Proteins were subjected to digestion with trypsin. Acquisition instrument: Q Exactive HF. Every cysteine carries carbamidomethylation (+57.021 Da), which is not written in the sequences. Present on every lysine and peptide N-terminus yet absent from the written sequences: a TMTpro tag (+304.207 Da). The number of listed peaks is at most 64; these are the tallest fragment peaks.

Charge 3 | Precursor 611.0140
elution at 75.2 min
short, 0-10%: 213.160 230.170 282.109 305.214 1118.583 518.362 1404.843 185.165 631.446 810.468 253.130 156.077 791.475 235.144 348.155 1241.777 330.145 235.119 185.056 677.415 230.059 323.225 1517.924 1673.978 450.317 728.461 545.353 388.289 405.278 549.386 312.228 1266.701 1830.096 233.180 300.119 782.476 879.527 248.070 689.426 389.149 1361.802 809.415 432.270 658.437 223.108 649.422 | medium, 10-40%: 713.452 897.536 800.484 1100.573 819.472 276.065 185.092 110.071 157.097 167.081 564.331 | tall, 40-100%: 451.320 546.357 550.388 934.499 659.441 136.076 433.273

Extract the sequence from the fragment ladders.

The uncharged mass of the precursor at m/z 611.0140 (3+) is 1830.020 Da.

For the y series, read from the C-terminus and start from water plus a proton (19.018):
y1 451.320: +432.302 = K(+304.21)
y2 550.388: +99.068 = V
y3 713.452: +163.064 = Y
y4 800.484: +87.032 = S
y5 897.536: +97.052 = P
From the final y ion to the whole peptide (MH+): 933.49 = a gap that this step does not resolve

b-ion series, N-terminus onward, starting at 1.007 (a proton):
b1 433.273: +432.266 = Q with the terminal +304.21
b2 546.357: +113.084 = L/I
b3 659.441: +113.084 = L/I
b4 819.472: +160.031 = C(+57.02)
b5 934.499: +115.027 = D
b7 1118.583: +184.084 = tentatively P + S, order unknown
From the last b ion up to MH+ less water: 694.43 = a gap that this step does not resolve

Result: QLICDPSYVK, 1830.021 Da (calculated). The steps do not tell L from I, so the letters chosen there are not shown by the ladders.

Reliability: 99%
What each peak is: 451.320 y(1); 546.357 b(2); 550.388 y(2); 934.499 b(5); 659.441 b(3); 136.076 imm Y; 433.273 b(1); 713.452 y(3); 897.536 y(5); 800.484 y(4); 1100.573 b(7)-18; 819.472 b(4); 276.065 int CD; 185.092 int PS; 157.097 int PS-28; 167.081 int PS-18; 282.109 int DPS-18; 305.214 whole tag; 1118.583 b(7); 518.362 a(2); 631.446 a(3); 791.475 a(4); 348.155 int PSY; 330.145 int PSY-18; 405.278 a(1); 300.119 int DPS; 782.476 y(4)-18; 879.527 y(5)-18; 248.070 int CD-28; 389.149 int ICD